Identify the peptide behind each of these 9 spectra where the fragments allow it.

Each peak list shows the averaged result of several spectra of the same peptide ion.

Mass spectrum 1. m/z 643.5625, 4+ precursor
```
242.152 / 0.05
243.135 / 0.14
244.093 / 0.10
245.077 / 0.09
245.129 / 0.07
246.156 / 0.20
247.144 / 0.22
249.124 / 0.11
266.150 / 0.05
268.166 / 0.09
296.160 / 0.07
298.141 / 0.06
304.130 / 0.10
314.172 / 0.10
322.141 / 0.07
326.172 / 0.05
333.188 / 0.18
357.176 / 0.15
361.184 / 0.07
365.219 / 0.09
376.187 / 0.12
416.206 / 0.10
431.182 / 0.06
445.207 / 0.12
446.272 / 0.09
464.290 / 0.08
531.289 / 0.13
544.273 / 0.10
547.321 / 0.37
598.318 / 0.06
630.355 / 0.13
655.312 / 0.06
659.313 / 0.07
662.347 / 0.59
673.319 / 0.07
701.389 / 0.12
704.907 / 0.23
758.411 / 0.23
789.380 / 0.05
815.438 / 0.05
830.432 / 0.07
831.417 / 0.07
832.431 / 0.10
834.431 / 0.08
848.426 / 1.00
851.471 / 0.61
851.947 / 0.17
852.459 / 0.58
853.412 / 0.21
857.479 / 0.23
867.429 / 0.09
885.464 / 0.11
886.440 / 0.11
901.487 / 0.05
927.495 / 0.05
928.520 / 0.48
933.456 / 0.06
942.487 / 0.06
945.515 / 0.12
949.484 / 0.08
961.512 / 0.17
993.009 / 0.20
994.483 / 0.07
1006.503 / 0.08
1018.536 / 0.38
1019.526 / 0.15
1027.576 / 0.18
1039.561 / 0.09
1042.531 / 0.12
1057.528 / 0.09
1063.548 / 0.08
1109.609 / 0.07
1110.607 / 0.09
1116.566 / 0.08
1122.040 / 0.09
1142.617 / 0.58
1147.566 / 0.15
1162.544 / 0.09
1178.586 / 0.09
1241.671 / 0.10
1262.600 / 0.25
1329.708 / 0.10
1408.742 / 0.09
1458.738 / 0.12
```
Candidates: {"EALETFM(+15.99)KETIDEGLWDTLSAR": "confident, 99%"}
Interpreted peaks:
246.156 y2+
296.160 b3-H2O+
314.172 b3+
333.188 y3+
416.206 y7-NH3++
446.272 y4+
547.321 y5+
662.347 y6+
673.319 b6-H2O+
848.426 y7+
961.512 y8+
1018.536 y9+
1019.526 y9+ isotope
1147.566 y10+
1262.600 y11+

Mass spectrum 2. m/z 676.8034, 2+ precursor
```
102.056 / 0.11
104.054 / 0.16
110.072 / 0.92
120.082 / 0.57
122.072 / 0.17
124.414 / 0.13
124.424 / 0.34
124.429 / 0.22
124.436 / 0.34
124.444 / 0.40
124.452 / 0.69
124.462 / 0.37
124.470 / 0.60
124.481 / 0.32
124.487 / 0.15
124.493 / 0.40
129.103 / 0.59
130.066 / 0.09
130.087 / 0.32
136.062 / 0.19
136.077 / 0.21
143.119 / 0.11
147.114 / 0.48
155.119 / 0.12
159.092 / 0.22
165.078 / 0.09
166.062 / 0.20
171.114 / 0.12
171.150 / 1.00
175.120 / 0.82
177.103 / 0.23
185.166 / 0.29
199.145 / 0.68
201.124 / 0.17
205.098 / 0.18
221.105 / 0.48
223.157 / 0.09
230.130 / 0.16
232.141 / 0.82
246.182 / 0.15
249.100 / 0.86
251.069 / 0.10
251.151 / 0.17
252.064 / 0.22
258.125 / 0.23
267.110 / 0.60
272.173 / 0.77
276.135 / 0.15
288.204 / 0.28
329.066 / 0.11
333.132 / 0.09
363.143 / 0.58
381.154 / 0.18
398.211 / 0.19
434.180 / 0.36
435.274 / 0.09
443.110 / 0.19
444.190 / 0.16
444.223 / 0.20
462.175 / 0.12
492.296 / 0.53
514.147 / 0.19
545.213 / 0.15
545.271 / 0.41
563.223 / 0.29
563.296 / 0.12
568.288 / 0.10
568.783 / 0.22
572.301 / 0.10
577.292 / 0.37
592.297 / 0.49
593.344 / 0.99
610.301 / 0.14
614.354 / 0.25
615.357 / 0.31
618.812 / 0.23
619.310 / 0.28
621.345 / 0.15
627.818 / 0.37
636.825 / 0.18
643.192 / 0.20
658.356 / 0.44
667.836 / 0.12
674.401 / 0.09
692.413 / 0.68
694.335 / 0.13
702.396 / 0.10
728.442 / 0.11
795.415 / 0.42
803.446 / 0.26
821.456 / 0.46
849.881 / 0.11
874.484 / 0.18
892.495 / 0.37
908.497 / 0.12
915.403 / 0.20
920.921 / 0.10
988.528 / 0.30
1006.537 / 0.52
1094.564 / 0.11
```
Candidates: {"EH(+79.97)NAEVTGFIR": "confident, 99%"}
Interpreted peaks:
102.056 a1+
110.072 immonium H
120.082 immonium F
175.120 y1+
288.204 y2+
329.066 b2-H2O+
435.274 y3+
443.110 b3-H2O+
492.296 y4+
514.147 b4-H2O+
593.344 y5+
627.818 prec-H3PO4++
643.192 b5-H2O+
674.401 y6-H2O+
692.413 y6+
803.446 y7-H2O+
821.456 y7+
874.484 y8-H2O+
892.495 y8+
988.528 y9-H2O+
1006.537 y9+

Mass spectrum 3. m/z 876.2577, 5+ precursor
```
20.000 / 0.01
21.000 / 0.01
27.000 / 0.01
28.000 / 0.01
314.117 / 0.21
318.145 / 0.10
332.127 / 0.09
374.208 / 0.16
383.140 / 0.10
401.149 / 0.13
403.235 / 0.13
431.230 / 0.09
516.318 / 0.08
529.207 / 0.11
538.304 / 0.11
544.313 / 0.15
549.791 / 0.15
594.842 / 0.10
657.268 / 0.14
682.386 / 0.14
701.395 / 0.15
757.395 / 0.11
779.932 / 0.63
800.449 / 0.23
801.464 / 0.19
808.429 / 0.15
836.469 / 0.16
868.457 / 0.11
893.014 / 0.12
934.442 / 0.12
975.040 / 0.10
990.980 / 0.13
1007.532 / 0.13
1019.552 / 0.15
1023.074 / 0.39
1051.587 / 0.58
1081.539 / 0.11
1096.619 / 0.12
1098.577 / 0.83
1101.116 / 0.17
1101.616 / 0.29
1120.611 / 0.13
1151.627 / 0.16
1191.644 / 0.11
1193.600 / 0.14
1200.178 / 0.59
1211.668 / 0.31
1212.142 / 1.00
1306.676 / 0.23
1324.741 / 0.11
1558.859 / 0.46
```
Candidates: {"E(-18.01)MASQQGETM(+15.99)SGPLHIGLIPTVGPYLLPHIIPMLHQTFPK": "probable, 90%"}
Interpreted peaks:
314.117 b3+
318.145 int GPY
374.208 y3-NH3+
383.140 b4-H2O+
401.149 b4+
431.230 int GPYL
529.207 b5+
549.791 y9++
657.268 b6+
682.386 y17+++
701.395 y18+++
757.395 y6+
779.932 y13++
800.449 y21+++
836.469 y14++
893.014 y15++
1023.074 y17++
1051.587 y18++
1081.539 y9-NH3+
1098.577 y9+
1101.116 y19++
1101.616 y19++ isotope
1191.644 y21-NH3++
1200.178 y21++
1211.668 y10+
1324.741 y11+
1558.859 y13+

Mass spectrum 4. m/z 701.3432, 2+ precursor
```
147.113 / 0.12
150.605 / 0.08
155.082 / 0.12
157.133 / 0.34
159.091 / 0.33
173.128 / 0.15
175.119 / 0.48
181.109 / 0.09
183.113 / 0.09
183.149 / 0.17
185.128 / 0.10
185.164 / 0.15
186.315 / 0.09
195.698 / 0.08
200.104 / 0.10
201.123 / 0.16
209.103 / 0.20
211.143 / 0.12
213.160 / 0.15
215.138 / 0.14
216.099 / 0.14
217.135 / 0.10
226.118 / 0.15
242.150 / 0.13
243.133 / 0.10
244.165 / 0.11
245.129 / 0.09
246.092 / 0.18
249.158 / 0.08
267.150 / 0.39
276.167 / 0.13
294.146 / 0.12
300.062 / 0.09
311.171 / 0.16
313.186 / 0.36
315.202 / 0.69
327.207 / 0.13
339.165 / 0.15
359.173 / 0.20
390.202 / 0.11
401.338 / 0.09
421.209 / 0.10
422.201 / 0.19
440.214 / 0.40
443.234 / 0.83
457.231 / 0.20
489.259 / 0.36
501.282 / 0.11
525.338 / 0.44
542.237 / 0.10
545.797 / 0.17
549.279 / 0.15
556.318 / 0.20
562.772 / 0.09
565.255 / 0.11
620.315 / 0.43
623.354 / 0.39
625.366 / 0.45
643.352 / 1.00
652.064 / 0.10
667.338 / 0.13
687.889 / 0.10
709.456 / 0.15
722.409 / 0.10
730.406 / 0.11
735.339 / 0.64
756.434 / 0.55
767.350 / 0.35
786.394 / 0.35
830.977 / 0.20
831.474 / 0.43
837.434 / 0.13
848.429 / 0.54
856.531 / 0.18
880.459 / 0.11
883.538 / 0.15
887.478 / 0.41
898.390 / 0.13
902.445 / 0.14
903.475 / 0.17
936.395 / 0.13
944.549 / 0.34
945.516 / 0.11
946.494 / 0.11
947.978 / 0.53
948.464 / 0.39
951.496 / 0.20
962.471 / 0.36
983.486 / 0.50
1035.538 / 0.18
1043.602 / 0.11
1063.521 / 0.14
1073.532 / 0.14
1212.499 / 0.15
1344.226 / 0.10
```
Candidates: {"E(-18.01)NITNLDAC(+57.02)ITR": "confident, 98%"}
Interpreted peaks:
175.119 y1+
276.167 y2+
311.171 a3+
339.165 b3+
359.173 y6-H2O++
422.201 b4-H2O+
440.214 b4+
549.279 y4+
620.315 y5+
667.338 b6+
735.339 y6+
848.429 y7+
962.471 y8+
1063.521 y9+

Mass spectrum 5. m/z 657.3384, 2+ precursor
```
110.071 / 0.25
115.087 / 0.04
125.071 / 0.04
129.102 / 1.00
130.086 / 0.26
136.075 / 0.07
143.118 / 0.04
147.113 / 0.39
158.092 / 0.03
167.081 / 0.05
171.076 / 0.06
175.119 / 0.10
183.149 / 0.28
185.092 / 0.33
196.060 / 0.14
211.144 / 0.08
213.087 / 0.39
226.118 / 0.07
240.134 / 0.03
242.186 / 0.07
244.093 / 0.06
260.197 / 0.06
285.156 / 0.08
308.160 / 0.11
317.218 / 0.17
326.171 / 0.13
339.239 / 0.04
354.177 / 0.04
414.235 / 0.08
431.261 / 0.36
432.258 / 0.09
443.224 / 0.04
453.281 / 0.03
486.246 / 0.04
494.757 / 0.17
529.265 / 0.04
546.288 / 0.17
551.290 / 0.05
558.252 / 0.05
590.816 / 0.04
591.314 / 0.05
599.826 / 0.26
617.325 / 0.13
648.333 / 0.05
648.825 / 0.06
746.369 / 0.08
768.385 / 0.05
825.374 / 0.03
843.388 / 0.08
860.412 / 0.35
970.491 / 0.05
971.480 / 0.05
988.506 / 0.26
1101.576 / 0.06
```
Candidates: {"DPIKNEANN(+0.98)GLK": "possible, 50%", "DPIKNEAN(+0.98)NGLK": "possible, 45%"}
The site of the modification is ambiguous.
Interpreted peaks, assuming the first:
129.102 y1-H2O+
130.086 y1-NH3+
147.113 y1+
183.149 int PI-CO
185.092 a2+
211.144 int PI
213.087 b2+
242.186 y2-H2O+
244.093 int NE
260.197 y2+
308.160 b3-H2O+
317.218 y3+
326.171 b3+
339.239 int PIK
414.235 y4-H2O+
443.224 int KNEA
453.281 int PIKN
486.246 y9-NH3++
494.757 y9++
529.265 y5-NH3+
546.288 y5+
590.816 y11-H2O++
591.314 y11-NH3++
599.826 y11++
617.325 y6+
648.333 prec-H2O++
648.825 prec-NH3++
746.369 y7+
768.385 b7+
843.388 y8-NH3+
860.412 y8+
970.491 y9-H2O+
971.480 y9-NH3+
988.506 y9+

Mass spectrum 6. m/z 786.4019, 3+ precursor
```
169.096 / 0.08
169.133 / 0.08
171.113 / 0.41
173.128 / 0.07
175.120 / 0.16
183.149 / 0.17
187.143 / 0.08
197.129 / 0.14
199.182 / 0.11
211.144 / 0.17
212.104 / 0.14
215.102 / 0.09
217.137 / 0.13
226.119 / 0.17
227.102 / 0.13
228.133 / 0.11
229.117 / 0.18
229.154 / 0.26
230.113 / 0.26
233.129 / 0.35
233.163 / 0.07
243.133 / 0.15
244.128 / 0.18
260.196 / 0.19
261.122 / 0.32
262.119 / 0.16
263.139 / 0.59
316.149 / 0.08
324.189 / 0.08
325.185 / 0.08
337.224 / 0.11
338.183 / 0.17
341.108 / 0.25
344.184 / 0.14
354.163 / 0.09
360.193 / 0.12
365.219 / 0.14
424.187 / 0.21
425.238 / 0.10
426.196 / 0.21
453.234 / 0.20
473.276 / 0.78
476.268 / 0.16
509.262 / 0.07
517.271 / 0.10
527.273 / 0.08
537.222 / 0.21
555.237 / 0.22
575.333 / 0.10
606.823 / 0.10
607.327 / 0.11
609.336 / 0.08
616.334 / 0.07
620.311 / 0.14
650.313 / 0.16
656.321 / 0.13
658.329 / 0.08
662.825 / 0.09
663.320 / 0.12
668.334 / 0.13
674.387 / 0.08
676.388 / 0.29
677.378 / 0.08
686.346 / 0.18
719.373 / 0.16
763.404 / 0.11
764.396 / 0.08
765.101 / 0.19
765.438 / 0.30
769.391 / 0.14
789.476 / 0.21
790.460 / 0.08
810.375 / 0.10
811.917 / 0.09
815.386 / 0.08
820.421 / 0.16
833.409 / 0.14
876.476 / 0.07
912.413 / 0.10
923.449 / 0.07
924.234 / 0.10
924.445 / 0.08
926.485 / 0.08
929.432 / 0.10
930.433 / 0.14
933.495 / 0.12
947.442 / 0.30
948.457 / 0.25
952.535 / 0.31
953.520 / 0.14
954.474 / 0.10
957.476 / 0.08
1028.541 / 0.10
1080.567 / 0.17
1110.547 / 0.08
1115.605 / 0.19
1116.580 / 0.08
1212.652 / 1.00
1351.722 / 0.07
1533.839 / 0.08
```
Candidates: {"EN(+0.98)GGLTLFNPTPYYLTVTDLK": "confident, 99%"}
Interpreted peaks:
228.133 int GGL
260.196 y2+
316.149 int VTD
341.108 b4-H2O+
424.187 int PYY
476.268 y4+
555.237 b6-H2O+
575.333 y5+
606.823 y10++
607.327 y10++ isotope
668.334 b7-H2O+
676.388 y6+
686.346 b7+
789.476 y7+
815.386 b8-H2O+
833.409 b8+
929.432 b9-H2O+
930.433 b9-NH3+
947.442 b9+
948.457 b9+ isotope
952.535 y8+
1028.541 y18++
1115.605 y9+
1212.652 y10+

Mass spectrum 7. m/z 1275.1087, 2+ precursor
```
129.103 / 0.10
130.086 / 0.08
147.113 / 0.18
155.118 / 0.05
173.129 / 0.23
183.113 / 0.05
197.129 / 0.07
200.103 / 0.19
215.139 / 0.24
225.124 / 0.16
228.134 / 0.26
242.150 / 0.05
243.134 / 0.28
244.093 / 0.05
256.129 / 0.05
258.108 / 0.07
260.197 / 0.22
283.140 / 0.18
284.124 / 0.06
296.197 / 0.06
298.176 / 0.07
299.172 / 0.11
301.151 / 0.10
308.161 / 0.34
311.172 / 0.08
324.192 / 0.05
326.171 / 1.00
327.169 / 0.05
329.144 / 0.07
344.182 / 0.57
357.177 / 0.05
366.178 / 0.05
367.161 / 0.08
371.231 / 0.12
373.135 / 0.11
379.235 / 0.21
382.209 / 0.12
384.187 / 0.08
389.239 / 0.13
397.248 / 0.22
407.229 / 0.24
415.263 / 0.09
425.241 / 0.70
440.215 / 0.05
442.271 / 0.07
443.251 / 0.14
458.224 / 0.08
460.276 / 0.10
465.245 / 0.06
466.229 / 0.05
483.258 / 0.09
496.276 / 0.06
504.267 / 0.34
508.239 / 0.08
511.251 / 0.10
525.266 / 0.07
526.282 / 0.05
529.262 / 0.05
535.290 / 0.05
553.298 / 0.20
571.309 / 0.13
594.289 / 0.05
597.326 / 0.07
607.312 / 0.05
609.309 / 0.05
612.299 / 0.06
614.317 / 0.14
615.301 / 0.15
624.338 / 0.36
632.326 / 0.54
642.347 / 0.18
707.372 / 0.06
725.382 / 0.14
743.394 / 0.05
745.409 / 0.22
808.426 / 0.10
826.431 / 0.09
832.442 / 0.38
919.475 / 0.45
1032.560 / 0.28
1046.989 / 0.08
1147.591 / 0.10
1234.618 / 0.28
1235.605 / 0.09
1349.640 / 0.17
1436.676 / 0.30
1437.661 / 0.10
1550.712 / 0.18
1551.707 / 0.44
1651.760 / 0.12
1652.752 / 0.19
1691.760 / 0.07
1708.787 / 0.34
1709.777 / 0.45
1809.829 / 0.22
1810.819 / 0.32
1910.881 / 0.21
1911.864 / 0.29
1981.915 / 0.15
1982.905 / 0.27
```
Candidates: {"E(-18.01)LTVQATTGTN(+0.98)SESDLSSIQDEIK": "confident, 99%"}
Interpreted peaks:
129.103 y1-H2O+
130.086 y1-NH3+
147.113 y1+
197.129 a2+
200.103 int QA
215.139 int LT
225.124 b2+
228.134 int VQ
242.150 int IQ
243.134 int EI
244.093 int QD
260.197 y2+
283.140 int QAT-H2O
298.176 a3+
299.172 int VQA
301.151 int QAT
308.161 b3-H2O+
326.171 b3+
327.169 b3+ isotope
357.177 int IQD
371.231 y3-H2O+
373.135 int QDE
389.239 y3+
397.248 a4+
407.229 b4-H2O+
425.241 b4+
442.271 int LTVQ
504.267 y4+
535.290 b5-H2O+
553.298 b5+
607.312 b6-NH3+
614.317 y5-H2O+
615.301 y5-NH3+
624.338 b6+
632.326 y5+
707.372 b7-H2O+
725.382 b7+
745.409 y6+
808.426 b8-H2O+
826.431 b8+
832.442 y7+
919.475 y8+
1032.560 y9+
1147.591 y10+
1234.618 y11+
1235.605 y11+ isotope

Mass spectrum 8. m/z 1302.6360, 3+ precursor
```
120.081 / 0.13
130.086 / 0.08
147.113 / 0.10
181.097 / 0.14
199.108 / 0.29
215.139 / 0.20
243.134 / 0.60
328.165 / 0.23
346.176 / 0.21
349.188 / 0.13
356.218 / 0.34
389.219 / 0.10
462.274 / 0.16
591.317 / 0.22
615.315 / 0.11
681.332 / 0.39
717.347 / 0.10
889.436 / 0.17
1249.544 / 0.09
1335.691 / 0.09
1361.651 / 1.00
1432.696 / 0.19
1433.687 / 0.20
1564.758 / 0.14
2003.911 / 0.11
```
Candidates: {"ELIIADN(+0.98)VHGESGLDGPALPEPTFAPQNC(+57.02)TAVELMAK": "probable, 90%"}
Interpreted peaks:
120.081 immonium F
130.086 y1-NH3+
147.113 y1+
181.097 int PT-H2O
199.108 int PT
215.139 a2+
243.134 b2+
328.165 int PTF-H2O
346.176 int PTF
349.188 y3+
356.218 b3+
462.274 y4+
591.317 y5+
681.332 y12++
889.436 y16++
1361.651 y12+
1432.696 y13+
1433.687 b28-H2O++
1564.758 b15+

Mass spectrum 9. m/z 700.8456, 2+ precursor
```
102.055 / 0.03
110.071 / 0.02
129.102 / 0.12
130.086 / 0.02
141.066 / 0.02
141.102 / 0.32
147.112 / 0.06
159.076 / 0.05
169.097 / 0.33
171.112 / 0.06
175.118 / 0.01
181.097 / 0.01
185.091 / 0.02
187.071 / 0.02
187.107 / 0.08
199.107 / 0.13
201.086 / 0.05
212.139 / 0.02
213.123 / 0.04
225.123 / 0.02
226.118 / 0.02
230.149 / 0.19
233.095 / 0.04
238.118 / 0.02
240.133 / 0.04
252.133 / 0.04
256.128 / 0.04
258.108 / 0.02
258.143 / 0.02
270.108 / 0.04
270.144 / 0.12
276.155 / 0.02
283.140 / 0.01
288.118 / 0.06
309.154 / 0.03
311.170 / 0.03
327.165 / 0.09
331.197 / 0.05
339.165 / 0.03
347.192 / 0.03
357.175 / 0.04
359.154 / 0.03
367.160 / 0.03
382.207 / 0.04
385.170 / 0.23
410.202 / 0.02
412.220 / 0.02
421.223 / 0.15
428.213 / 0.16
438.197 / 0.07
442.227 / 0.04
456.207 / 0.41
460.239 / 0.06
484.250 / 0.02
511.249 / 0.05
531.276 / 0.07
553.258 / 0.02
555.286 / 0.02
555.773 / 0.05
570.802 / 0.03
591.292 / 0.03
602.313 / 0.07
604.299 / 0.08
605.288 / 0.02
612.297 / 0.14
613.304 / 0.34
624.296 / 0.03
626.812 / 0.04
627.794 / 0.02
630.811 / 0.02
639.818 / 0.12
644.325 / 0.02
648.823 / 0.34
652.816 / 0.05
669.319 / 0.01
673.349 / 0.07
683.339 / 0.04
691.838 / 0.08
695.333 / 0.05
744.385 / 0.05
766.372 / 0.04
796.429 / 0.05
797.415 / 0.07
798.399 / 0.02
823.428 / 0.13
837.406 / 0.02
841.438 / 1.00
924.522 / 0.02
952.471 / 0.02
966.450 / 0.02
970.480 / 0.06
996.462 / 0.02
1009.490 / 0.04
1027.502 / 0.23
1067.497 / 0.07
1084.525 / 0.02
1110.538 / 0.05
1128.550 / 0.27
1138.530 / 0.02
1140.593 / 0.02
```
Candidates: {"EMSEKLQAHAEK": "probable, 90%"}
Interpreted peaks:
102.055 a1+
110.071 immonium H
129.102 y1-H2O+
130.086 y1-NH3+
147.112 y1+
233.095 a2+
258.143 y2-H2O+
276.155 y2+
347.192 y3+
484.250 y4+
555.286 y5+
570.802 y10++
627.794 b11++
683.339 y6+
691.838 prec-H2O++
796.429 y7+
924.522 y8+
1140.593 y10+

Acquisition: Material from Escherichia coli was analysed. Peptides were fragmented with HCD.